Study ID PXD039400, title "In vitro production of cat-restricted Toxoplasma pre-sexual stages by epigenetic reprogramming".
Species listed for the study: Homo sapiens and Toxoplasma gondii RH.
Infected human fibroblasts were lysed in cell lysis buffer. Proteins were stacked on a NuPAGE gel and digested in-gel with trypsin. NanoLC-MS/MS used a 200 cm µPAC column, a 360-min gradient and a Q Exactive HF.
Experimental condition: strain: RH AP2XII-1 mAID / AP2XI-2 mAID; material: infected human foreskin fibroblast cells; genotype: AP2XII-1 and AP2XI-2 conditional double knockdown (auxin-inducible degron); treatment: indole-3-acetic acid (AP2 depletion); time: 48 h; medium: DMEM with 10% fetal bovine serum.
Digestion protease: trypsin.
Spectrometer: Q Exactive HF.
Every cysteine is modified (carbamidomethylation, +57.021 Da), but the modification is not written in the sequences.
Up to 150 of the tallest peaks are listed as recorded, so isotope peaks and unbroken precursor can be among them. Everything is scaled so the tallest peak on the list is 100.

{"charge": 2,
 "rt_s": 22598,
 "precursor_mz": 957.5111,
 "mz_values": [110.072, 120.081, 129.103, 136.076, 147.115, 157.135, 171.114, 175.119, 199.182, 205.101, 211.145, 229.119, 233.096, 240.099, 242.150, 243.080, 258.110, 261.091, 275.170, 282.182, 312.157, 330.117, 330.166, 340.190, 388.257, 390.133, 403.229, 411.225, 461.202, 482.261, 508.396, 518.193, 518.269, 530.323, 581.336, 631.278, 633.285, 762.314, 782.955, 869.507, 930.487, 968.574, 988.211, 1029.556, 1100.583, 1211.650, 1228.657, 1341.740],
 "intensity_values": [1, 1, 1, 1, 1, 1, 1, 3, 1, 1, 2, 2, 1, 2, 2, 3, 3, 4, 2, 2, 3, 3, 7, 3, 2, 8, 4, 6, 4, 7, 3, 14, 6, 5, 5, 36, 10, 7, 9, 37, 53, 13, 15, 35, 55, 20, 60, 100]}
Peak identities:
mz,ion
147.115,y1
275.170,y3
388.257,y4
530.323,y6
869.507,y9
968.574,y10
261.091,b2
390.133,b3
518.193,b4
631.278,b5
762.314,b6
129.103,y1-H2O
243.080,b2-H2O
233.096,a2
242.150,int. LAG
411.225,int. PLEA
482.261,int. PLEAA
Peptide call: (+42.01)-SMEQLMALVPLEAALAGK - 99%
Monoisotopic mass: 1913.0002 Da
Precursor error: +3.9 ppm
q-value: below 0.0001
From protein: Branchpoint-bridging protein (BN1205_099960, B6K9F2)
Organism: Toxoplasma gondii
Residues whose order the peaks leave open: S1-M2, A7-L8, P10-E12, A16-G17